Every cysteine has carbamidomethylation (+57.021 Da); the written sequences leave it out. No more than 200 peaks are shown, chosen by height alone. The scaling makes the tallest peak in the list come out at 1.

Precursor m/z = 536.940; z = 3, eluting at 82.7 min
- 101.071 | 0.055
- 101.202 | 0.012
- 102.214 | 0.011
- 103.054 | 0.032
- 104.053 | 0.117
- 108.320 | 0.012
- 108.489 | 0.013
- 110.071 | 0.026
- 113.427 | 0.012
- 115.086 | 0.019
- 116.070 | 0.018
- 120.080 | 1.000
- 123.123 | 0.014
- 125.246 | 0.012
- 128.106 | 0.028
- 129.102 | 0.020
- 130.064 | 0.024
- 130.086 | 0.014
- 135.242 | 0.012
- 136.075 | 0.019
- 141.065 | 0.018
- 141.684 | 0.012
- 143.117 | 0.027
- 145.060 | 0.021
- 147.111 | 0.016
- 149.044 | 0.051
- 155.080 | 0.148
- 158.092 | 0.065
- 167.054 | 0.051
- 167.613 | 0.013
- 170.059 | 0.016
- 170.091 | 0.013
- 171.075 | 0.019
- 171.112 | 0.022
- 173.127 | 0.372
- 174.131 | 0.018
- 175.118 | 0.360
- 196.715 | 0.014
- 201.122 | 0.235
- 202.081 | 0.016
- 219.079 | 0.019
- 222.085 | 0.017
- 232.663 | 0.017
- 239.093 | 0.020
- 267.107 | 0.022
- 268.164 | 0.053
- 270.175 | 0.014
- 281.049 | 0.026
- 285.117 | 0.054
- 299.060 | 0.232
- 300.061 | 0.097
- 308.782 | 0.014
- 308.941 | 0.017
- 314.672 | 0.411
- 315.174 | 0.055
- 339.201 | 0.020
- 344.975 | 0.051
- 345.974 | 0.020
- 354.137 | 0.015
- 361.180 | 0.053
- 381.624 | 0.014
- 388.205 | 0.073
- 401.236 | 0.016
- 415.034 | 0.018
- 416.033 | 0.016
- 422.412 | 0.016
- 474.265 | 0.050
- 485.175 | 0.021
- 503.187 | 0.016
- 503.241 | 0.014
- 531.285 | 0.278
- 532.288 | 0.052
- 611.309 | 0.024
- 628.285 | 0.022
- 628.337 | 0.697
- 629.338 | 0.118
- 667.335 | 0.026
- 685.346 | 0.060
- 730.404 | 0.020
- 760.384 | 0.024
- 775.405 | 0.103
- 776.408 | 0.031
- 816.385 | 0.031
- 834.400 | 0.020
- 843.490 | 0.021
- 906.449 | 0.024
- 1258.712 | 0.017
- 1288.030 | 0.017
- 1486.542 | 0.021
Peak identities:
104.05  immonium M
120.08  immonium F
143.12  int GI-CO
145.06  int SG
155.08  int PG
158.09  y1-NH3+
171.11  int GI
173.13  a2+
174.13  a2+ isotope
175.12  y1+
201.12  b2+
202.08  int SGG
219.08  int SM
268.16  int PGI
314.67  y6++
315.17  y6++ isotope
339.20  int PGIA
361.18  y3+
388.21  y7++
401.24  b4+
474.27  y4+
531.29  y5+
532.29  y5+ isotope
611.31  y6-NH3+
628.34  y6+
629.34  y6+ isotope
685.35  b8-H2O+
775.41  y7+
776.41  y7+ isotope
816.39  b9-H2O+
834.40  b9+
906.45  y8+
Ranking: {"TVLSGGTSMFPGIADR": "99%"}
Theoretical neutral mass: 1607.7977 Da; Explained intensity: 76%; Cleavages seen: 9 of 15; Organism: Brugia malayi; Termini: one end was not made by the enzyme

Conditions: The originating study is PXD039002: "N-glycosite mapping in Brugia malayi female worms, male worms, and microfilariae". Sample source (organism): Brugia malayi. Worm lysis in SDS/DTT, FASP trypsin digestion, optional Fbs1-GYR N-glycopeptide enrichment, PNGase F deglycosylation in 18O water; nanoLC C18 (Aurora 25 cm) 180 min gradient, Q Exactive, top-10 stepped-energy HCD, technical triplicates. enzyme=trypsin. Measured on Q Exactive (HCD).